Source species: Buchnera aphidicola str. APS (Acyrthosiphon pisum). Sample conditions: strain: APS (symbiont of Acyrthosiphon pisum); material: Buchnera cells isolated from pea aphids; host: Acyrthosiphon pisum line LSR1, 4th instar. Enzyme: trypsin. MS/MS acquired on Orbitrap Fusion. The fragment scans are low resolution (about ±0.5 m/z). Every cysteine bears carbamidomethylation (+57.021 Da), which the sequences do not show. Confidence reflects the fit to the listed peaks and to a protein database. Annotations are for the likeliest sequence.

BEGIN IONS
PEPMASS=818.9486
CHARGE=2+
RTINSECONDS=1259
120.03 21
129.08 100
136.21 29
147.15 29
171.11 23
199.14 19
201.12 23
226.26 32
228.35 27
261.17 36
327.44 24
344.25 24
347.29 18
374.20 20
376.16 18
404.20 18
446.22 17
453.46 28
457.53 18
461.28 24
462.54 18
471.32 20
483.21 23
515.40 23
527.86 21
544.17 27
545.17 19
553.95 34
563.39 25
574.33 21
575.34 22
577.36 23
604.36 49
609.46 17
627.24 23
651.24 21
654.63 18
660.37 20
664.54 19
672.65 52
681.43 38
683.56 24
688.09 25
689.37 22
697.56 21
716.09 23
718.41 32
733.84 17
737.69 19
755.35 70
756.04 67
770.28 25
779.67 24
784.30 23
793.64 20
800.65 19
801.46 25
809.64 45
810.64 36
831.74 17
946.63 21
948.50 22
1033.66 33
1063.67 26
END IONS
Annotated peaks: 147.15: y1 +K, 261.17: y2 +N, 374.20: y3 +L, 461.28: y4 +S, 574.33: y5 +I, 689.37: y6 +D, 946.63: y8 +KE, 1033.66: y9 +S, 681.43: y12²⁺ +QSI, 755.35: y13²⁺ +F, 404.20: b3 +KFQ, 604.36: b5 +SI, 948.50: b8 +SKE, 1063.67: b9 +D, 129.08: y1-H2O, 376.16: a3, 801.46: b7-H2O or y7-NH3, 809.64: p-H2O²⁺, 120.03: imm. F
Proposed peptide: KFQSISKEDISLNK (about even, 60%); KFQSISKEDLSLNK (about even, 40%)
Observed mass: 1635.883 Da